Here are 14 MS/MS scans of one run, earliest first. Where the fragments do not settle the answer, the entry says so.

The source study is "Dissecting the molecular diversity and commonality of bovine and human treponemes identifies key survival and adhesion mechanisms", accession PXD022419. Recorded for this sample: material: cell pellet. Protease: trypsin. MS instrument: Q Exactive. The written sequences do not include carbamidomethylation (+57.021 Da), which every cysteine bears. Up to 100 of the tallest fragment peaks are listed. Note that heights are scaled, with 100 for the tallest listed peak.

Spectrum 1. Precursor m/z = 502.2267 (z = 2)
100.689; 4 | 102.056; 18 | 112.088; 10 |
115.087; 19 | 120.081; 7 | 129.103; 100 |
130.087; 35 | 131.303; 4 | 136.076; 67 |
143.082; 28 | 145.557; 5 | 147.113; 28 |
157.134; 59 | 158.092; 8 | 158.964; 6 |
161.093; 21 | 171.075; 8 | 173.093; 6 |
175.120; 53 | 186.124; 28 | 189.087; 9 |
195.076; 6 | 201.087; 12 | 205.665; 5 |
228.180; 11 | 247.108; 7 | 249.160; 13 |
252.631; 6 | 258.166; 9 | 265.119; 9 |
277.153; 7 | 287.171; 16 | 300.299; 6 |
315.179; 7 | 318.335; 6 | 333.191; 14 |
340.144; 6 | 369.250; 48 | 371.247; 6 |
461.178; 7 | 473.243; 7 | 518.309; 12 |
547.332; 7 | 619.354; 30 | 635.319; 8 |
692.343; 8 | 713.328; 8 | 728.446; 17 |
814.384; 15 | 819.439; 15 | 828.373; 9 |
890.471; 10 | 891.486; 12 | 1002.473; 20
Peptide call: no reliable match

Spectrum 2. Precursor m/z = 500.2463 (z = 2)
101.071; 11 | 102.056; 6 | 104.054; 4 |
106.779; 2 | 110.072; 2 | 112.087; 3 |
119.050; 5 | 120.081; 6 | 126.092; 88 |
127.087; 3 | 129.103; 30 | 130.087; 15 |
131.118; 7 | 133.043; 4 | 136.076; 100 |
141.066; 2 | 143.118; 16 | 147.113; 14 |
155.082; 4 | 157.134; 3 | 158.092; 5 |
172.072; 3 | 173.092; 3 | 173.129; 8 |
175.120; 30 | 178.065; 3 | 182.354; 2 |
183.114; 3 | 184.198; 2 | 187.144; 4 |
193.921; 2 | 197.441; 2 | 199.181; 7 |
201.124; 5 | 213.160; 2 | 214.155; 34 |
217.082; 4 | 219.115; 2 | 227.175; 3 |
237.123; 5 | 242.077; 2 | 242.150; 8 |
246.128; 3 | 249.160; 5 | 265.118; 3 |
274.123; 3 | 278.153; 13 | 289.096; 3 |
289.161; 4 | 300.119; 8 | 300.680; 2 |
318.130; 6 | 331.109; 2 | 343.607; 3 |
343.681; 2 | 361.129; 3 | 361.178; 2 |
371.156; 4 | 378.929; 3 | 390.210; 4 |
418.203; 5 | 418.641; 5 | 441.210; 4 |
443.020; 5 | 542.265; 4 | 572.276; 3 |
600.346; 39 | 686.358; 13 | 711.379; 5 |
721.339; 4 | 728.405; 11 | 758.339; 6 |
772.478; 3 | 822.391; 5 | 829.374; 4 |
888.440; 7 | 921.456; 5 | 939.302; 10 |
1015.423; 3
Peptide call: no peptide assigned

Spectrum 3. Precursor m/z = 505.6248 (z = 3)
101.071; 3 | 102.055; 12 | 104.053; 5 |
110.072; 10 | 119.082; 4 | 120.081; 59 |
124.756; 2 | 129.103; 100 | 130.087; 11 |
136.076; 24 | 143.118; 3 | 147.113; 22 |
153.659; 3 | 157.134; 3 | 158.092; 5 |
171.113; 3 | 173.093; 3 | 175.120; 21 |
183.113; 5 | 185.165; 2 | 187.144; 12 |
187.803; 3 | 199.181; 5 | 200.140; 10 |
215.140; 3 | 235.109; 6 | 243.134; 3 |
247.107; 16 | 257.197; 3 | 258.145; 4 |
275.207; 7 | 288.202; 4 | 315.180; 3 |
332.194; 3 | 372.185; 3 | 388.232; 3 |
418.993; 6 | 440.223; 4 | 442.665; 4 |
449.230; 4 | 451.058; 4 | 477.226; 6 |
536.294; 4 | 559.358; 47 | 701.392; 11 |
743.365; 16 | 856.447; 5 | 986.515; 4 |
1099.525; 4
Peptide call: IGASREEIIEAAKK (probable, 90%)
PTMs: none | Cleavages seen: 6 of 13
Fragment assignments: immonium E at 102.055 | y_1-18 at 129.103 | y_1-17 at 130.087 | a_2 at 143.118 | y_1 at 147.113 | b_2 at 171.113 | y_2-18 at 257.197 | y_2 at 275.207 | b_7^2 at 372.185 | y_13^2 at 701.392 | b_7 at 743.365 | b_8 at 856.447

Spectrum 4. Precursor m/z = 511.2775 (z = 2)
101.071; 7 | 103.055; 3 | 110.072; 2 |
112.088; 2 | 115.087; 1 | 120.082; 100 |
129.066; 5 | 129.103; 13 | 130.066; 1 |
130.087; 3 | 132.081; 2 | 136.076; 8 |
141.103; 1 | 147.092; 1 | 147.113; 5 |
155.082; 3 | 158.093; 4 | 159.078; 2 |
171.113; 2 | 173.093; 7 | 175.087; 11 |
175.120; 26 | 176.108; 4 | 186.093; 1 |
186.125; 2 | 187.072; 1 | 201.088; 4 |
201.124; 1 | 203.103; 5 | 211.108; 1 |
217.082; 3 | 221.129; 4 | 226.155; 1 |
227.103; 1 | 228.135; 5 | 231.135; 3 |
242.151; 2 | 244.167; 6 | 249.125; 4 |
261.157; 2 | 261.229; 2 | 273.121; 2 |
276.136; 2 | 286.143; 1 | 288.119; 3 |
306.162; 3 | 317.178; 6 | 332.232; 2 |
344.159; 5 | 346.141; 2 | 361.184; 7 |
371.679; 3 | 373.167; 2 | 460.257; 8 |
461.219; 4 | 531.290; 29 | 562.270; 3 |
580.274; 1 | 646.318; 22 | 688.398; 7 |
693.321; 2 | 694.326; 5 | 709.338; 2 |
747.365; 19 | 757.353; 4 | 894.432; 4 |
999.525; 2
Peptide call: FWGAIDGKK (outside chance, 30%); else none of these (favoured, 70%)
Fragment assignments: immonium F at 120.082 | y_1-18 at 129.103 | y_1-17 at 130.087 | y_1 at 147.113 | int GAI at 242.151 | a_2 at 306.162 | y_3 at 332.232 | b_3-18 at 373.167 | y_7 at 688.398
Looks chimeric with: GAFTDAVADR, 2+, precursor 511.75. Ions: b_2 at 129.066 | y_1 at 175.120 | b_3 at 276.136 | y_3 at 361.184 | y_5 at 531.290 | y_6 at 646.318 | y_7 at 747.365 | y_8 at 894.432

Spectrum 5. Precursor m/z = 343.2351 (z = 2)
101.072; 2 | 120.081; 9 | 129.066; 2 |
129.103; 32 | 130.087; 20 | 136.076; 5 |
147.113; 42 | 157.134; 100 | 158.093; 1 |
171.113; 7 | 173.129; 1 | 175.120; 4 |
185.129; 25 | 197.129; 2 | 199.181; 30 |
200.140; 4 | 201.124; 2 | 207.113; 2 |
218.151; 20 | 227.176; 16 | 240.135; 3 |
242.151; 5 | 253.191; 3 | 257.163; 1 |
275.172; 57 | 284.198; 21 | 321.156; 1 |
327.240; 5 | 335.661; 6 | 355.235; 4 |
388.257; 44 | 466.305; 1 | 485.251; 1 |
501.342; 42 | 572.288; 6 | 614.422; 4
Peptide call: ALLLGAK (secure, 98%)
PTMs: none | Cleavages seen: 6 of 6
Fragment assignments: int GA-28 at 101.072 | int GA at 129.066 | y_1-18 at 129.103 | y_1-17 at 130.087 | y_1 at 147.113 | a_2 at 157.134 | int LG at 171.113 | b_2 at 185.129 | int LL-28 at 199.181 | y_2-18 at 200.140 | y_2-17 at 201.124 | y_2 at 218.151 | int LL at 227.176 | int LGA at 242.151 | y_3-18 at 257.163 | y_3 at 275.172 | int LLG at 284.198 | int LLGA at 355.235 | y_4 at 388.257 | y_5 at 501.342 | y_6 at 614.422

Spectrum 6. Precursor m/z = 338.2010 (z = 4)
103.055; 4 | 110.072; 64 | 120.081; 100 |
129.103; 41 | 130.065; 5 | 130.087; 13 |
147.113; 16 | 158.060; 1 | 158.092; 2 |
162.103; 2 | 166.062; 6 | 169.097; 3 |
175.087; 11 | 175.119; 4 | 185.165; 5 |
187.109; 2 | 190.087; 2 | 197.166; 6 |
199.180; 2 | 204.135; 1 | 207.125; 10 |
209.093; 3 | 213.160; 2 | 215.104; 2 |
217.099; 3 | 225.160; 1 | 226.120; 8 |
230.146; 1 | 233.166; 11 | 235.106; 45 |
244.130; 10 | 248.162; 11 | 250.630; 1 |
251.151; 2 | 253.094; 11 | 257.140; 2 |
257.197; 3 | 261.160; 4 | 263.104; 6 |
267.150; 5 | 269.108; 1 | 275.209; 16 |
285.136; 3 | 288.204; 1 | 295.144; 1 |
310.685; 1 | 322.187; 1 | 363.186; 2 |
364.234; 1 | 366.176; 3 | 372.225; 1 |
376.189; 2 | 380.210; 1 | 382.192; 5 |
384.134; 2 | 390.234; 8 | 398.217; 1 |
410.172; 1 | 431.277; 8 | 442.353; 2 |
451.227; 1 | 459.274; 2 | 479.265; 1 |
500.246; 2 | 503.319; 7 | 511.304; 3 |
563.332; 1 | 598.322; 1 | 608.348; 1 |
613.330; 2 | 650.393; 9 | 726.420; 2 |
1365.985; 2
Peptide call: KIPHFLLHDTK via the M+1 peak (probable, 90%)
PTMs: none | Cleavages seen: 6 of 10
Fragment assignments: immonium H at 110.072 | immonium F at 120.081 | y_1-18 at 129.103 | y_1-17 at 130.087 | y_1 at 147.113 | b_2-17 at 225.160 | y_2-18 at 230.146 | int FL-28 at 233.166 | y_2 at 248.162 | y_4^2 at 250.630 | int LH at 251.151 | int HD at 253.094 | int HF-28 at 257.140 | int FL at 261.160 | int HF at 285.136 | y_3 at 363.186 | int LLH at 364.234 | int LHD at 366.176 | int HFL at 398.217 | b_4-17 at 459.274 | int LLHD at 479.265 | y_4 at 500.246 | int HFLL at 511.304 | y_5 at 613.330 | y_6 at 726.420

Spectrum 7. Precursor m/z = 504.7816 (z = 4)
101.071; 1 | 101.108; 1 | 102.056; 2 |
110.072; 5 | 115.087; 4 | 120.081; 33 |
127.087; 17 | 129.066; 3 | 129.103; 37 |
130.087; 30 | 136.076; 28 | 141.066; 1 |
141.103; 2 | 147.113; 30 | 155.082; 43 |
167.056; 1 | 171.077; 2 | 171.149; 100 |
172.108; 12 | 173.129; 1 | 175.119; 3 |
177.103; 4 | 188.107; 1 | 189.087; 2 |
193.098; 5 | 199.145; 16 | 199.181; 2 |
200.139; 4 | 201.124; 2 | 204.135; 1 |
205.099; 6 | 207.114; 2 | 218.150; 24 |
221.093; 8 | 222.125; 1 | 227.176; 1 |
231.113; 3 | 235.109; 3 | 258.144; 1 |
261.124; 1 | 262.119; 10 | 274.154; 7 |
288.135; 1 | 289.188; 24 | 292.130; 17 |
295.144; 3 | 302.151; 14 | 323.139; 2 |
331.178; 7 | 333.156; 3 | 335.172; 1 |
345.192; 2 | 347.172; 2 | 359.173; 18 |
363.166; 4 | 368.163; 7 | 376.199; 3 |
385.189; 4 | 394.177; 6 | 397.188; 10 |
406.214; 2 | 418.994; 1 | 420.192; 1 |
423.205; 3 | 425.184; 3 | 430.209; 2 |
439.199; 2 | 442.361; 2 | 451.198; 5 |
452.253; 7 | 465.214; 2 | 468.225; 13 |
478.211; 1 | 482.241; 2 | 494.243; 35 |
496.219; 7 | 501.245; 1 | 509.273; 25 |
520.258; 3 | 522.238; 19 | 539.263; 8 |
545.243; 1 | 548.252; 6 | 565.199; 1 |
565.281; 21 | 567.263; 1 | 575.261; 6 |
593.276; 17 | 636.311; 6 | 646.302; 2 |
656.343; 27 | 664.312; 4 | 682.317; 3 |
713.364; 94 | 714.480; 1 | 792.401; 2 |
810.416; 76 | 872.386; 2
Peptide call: unknown
Several fragments fit a peptide of similar m/z: VVPGFGYAAK, 2+, precursor 504.78. Ions: y_1 at 147.113 | b_2 at 199.145 | y_2 at 218.150 | y_3 at 289.188 | y_4 at 452.253 | y_5 at 509.273 | y_6 at 656.343 | y_7 at 713.364 | y_8 at 810.416

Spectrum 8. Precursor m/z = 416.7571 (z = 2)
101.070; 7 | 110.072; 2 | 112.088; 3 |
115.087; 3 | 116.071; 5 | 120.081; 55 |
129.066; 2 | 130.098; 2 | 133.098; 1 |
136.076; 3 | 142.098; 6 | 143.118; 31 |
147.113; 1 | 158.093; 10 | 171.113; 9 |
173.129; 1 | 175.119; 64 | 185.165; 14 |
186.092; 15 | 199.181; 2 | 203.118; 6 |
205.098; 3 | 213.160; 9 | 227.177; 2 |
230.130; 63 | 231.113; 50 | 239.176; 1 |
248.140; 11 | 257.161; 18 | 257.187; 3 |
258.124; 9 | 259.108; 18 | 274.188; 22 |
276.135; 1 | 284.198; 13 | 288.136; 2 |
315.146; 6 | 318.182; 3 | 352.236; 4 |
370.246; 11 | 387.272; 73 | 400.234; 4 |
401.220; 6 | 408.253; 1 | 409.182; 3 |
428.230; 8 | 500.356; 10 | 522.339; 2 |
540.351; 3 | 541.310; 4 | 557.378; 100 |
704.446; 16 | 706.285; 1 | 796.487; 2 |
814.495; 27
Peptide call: QFGILVR (probable, 90%)
PTMs: none | Cleavages seen: 6 of 6
Fragment assignments: a_1 at 101.070 | immonium R-17 at 112.088 | immonium F at 120.081 | int GI-28 at 143.118 | y_1-17 at 158.093 | int GI at 171.113 | y_1 at 175.119 | int LV-28 at 185.165 | int IL-28 at 199.181 | int FG at 205.098 | int LV at 213.160 | int IL at 227.177 | a_2 at 248.140 | y_2-17 at 257.161 | b_2-18 at 258.124 | b_2-17 at 259.108 | y_2 at 274.188 | b_2 at 276.135 | int GIL at 284.198 | b_3-18 at 315.146 | int FGI at 318.182 | y_3-17 at 370.246 | y_3 at 387.272 | b_4-18 at 428.230 | y_4 at 500.356 | y_5-17 at 540.351 | b_5-18 at 541.310 | y_5 at 557.378 | y_6 at 704.446

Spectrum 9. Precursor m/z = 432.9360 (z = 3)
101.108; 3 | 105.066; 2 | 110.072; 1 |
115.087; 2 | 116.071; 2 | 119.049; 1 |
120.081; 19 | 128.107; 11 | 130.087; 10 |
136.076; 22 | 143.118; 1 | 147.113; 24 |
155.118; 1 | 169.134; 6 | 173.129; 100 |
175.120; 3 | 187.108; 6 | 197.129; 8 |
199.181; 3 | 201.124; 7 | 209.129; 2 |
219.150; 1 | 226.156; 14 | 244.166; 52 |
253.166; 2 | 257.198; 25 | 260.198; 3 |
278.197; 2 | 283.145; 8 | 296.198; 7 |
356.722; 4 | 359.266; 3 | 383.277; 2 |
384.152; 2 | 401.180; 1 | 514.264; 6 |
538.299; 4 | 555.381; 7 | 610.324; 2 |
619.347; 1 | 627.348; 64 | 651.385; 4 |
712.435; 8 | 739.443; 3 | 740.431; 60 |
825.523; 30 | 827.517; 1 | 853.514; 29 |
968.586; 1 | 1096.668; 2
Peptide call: SILIREDLIPK (uncertain, 55%); else none of these (uncertain, 45%)
Fragment assignments: immonium K at 101.108 | y_1-17 at 130.087 | y_1 at 147.113 | a_2 at 173.129 | b_2 at 201.124 | y_2-18 at 226.156 | y_2 at 244.166 | b_3-18 at 296.198 | b_6^2 at 356.722 | int LIR at 383.277 | int RED at 401.180 | int IRED at 514.264 | b_6 at 712.435 | y_9 at 1096.668

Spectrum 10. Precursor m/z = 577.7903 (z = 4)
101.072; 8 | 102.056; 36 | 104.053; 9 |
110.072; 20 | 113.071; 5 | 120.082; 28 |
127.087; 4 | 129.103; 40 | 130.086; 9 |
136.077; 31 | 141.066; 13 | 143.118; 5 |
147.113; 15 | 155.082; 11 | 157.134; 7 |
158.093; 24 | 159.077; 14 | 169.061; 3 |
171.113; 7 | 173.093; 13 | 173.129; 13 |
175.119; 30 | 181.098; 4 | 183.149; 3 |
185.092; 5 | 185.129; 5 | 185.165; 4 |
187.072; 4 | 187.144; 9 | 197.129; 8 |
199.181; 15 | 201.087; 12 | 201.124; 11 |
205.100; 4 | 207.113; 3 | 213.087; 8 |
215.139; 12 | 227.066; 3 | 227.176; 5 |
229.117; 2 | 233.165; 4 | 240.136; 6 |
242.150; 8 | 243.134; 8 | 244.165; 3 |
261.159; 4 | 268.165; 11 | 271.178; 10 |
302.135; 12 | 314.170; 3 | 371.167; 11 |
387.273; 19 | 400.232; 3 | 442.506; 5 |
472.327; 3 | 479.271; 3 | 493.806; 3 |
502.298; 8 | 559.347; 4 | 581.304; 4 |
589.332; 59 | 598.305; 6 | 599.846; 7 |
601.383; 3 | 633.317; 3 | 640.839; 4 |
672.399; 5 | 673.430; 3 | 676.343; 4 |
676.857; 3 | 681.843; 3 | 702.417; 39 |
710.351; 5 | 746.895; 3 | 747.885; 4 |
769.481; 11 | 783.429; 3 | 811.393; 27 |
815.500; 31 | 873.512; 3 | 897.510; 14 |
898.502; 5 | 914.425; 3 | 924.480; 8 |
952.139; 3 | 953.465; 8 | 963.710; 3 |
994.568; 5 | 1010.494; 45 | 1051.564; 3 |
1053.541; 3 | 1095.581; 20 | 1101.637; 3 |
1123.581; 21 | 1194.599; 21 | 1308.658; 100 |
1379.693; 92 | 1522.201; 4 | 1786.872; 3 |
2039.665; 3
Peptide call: NAEAEIEKIQEEITEYRDK (probable, 90%)
PTMs: none | Cleavages seen: 5 of 18 | Protein: ATPase (FUT82_06425, A0A0B7GVU4)
Fragment assignments: immonium Q at 101.072 | immonium E at 102.056 | y_1-18 at 129.103 | y_1-17 at 130.086 | immonium Y at 136.077 | y_1 at 147.113 | a_2 at 158.093 | b_2-17 at 169.061 | y_3-18 at 400.232 | y_4 at 581.304 | y_5 at 710.351 | y_6 at 811.393 | y_7 at 924.480 | y_15-17^2 at 953.465
Looks chimeric with: IGAQHHTAHGLANALLISDVIR, 4+, precursor 577.58. Ions: b_2 at 171.113 | y_1 at 175.119 | b_3 at 242.150 | y_3 at 387.273 | y_4 at 502.298 | y_5 at 589.332 | y_6 at 702.417 | y_7 at 815.500 | b_10 at 1010.494 | b_11 at 1123.581 | b_13 at 1308.658 | b_14 at 1379.693

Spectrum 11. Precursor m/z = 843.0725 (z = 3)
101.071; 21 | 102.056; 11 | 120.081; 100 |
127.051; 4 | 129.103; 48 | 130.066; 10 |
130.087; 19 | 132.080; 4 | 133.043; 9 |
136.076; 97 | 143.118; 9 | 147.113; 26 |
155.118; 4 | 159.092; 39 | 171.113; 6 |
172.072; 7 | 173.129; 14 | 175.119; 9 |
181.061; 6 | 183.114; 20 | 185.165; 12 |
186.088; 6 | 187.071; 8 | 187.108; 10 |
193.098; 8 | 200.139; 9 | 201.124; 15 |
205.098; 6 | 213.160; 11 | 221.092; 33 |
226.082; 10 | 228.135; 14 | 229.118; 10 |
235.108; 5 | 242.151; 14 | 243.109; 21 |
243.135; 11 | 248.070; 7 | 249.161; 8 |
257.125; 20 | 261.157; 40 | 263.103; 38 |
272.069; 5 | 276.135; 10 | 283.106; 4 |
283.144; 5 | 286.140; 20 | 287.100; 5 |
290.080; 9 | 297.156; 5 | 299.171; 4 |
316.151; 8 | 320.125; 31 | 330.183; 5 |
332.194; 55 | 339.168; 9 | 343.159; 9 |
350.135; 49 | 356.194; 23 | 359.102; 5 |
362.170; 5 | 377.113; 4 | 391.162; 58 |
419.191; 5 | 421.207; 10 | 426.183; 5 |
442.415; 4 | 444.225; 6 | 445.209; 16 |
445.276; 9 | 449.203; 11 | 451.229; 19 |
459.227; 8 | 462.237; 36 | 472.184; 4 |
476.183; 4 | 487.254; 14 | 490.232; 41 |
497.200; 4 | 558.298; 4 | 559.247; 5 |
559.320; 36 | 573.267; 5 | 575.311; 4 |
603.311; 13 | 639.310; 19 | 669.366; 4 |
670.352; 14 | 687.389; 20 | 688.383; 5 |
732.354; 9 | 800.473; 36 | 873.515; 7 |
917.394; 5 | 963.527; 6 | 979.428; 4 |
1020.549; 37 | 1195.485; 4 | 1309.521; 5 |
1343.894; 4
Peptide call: not identified
Several fragments fit a peptide of similar m/z: AGFDVIECSIDGNQGYLQNIANK, 3+, precursor 842.74. Ions: y_1 at 147.113 | y_2 at 261.157 | b_3 at 276.135 | y_3 at 332.194 | b_4 at 391.162 | y_4 at 445.276 | b_5 at 490.232 | y_5 at 559.320 | b_6 at 603.311 | b_7 at 732.354 | y_8 at 963.527 | y_9 at 1020.549

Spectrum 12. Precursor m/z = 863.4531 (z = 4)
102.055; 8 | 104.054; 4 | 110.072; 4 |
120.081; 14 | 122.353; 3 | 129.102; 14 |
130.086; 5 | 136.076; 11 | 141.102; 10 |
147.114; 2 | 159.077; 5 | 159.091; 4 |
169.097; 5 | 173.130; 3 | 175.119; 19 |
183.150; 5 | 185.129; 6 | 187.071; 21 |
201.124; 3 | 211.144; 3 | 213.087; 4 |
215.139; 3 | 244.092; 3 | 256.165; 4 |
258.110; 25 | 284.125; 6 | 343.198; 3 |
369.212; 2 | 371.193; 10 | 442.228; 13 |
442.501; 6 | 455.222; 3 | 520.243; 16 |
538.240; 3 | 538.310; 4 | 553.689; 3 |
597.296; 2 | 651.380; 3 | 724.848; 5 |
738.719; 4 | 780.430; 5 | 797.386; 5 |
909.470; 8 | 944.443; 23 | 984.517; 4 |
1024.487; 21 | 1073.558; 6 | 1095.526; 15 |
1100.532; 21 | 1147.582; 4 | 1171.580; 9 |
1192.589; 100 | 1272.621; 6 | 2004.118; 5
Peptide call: none found
Several fragments fit a peptide of similar m/z: DAALALFKDQPFKTELINELPADEEISIYR, 4+, precursor 863.20. Ions: y_1 at 175.119 | b_2 at 187.071 | b_3 at 258.110 | b_4 at 371.193 | b_5 at 442.228 | y_5 at 651.380 | y_6 at 780.430 | y_7 at 909.470 | b_10 at 1073.558 | y_9 at 1095.526 | y_10 at 1192.589

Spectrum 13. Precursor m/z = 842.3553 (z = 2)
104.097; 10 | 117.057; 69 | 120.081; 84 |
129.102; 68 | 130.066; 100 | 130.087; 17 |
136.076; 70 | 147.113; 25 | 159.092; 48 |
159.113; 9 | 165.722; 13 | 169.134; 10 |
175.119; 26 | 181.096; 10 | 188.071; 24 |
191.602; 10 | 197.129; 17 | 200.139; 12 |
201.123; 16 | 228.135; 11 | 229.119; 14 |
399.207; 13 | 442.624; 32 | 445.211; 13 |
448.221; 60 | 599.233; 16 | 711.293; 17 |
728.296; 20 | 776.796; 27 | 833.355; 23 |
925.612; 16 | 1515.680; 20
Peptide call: unidentified

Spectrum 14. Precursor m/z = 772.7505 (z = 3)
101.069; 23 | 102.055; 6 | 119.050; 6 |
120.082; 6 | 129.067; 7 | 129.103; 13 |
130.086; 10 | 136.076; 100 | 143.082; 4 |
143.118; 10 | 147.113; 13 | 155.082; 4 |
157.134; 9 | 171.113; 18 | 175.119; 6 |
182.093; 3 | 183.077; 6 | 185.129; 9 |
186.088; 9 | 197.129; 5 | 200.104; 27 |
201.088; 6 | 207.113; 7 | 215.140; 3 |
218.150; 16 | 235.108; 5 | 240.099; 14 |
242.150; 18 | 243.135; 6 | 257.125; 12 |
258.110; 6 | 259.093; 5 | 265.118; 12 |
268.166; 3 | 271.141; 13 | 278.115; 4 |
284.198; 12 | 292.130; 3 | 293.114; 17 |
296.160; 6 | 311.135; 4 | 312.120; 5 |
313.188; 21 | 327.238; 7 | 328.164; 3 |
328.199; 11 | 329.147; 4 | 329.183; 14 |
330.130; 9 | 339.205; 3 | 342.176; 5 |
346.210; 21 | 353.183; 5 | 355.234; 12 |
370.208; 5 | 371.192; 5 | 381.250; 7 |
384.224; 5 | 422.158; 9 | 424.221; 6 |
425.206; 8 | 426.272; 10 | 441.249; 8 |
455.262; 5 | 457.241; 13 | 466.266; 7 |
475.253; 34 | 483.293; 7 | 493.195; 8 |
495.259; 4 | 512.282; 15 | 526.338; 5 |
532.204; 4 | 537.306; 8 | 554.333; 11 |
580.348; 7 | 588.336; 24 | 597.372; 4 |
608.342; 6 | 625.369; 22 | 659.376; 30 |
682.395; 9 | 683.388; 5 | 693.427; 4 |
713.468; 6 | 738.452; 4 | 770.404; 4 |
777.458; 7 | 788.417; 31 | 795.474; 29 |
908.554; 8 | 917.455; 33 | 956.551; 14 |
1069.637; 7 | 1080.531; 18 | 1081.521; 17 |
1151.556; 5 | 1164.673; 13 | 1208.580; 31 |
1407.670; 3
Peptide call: no reliable match
Several fragments fit a peptide of similar m/z: IGIAAQALGIAQGAYEEALEQAK, 3+, precursor 772.42. Ions: y_1 at 147.113 | b_2 at 171.113 | y_2 at 218.150 | b_3 at 284.198 | y_3 at 346.210 | b_4 at 355.234 | b_5 at 426.272 | y_4 at 475.253 | b_6 at 554.333 | y_5 at 588.336 | b_7 at 625.369 | y_6 at 659.376 | b_8 at 738.452 | y_7 at 788.417 | b_9 at 795.474 | b_10 at 908.554 | y_8 at 917.455 | y_10 at 1151.556 | b_13 at 1164.673 | y_11 at 1208.580 | y_13 at 1407.670